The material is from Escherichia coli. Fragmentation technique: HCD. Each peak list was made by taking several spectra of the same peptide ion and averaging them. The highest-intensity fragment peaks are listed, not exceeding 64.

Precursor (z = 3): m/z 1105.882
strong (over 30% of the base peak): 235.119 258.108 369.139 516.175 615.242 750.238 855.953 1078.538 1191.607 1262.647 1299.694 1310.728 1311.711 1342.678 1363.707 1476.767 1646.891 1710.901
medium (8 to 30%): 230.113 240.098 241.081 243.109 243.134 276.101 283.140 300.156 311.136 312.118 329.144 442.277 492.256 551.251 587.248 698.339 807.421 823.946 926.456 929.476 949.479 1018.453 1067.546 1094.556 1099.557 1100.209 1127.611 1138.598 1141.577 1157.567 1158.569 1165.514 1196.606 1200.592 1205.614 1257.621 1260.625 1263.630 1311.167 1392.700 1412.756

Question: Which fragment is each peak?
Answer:
- 442.277: y_4+
- 949.479: y_8+
- 1078.538: y_9+
- 1191.607: y_10+
- 1262.647: y_11+
- 1363.707: y_12+
- 1476.767: y_13+
- 807.421: y_14++
- 1710.901: y_15+
- 855.953: y_15++
- 929.476: y_16++
- 1067.546: y_18++
- 1342.678: y_22++
- 258.108: b_2+
- 329.144: b_3+
- 1127.611: y_10-CH4SO+
- 1299.694: y_12-CH4SO+
- 1646.891: y_15-CH4SO+
- 823.946: y_15-CH4SO++
- 1196.606: y_20-NH3++
- 1260.625: y_21-NH3++
- 240.098: b_2-H2O+
- 241.081: b_2-NH3+
- 311.136: b_3-H2O+
- 312.118: b_3-NH3+
- 369.139: b_4-NH3+
- 516.175: b_5-NH3+
- 615.242: b_6-NH3+
- 1018.453: b_9-NH3+
- 1165.514: b_10-NH3+
- 230.113: a_2+
- 1100.209: precursor-NH3+++
- 235.119: internal-PH
- 243.134: internal-LE
- 276.101: internal-AGM[Oxidation]
- 551.251: internal-FQQF
- 1263.630: y_11+ isotope

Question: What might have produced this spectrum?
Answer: QEAGM[Oxidation]VFQQFYLFPHLTALENVM[Oxidation]FGPLR [0.99]

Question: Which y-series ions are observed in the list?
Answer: y4, y8, y9, y10, y11, y12, y13, y14, y15, y16, y18 and y22.

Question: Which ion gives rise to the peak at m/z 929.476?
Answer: The peak at m/z 929.476 is assigned to y_16++, which represents the last 16 residues (FPHLTALENVMFGPLR), charge 2+.

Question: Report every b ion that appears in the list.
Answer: b2 and b3.